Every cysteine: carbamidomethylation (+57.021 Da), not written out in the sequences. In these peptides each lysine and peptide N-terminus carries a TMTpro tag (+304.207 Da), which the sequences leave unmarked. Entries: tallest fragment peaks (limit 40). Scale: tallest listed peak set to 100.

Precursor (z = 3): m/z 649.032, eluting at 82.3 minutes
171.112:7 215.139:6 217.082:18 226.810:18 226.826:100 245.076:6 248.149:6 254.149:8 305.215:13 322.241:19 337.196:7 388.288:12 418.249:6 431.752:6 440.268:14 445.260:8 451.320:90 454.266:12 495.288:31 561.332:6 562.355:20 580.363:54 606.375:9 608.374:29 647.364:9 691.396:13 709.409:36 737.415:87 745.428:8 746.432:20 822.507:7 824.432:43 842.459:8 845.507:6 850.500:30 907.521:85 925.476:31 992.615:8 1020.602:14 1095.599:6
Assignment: W(kyn)LELGLTDEEK [strong]
Mods: oxidation to kynurenine on W1
Formula: C75[13C]14H143N15[15N]4O28
Backbone bonds with an ion: 10 of 10
Ion assignments: 451.320 y1, 580.363 y2, 709.409 y3, 824.432 y4, 925.476 y5, 495.288 b1, 608.374 b2, 737.415 b3, 850.500 b4, 907.521 b5, 1020.602 b6, 562.355 y2-18, 691.396 y3-18, 822.507 a4, 992.615 a6, 171.112 int. LG, 215.139 int. LT, 217.082 int. TD, 245.076 int. DE, 305.215 intact tag

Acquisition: Digestion: trypsin. Instrument used: Orbitrap Fusion Lumos.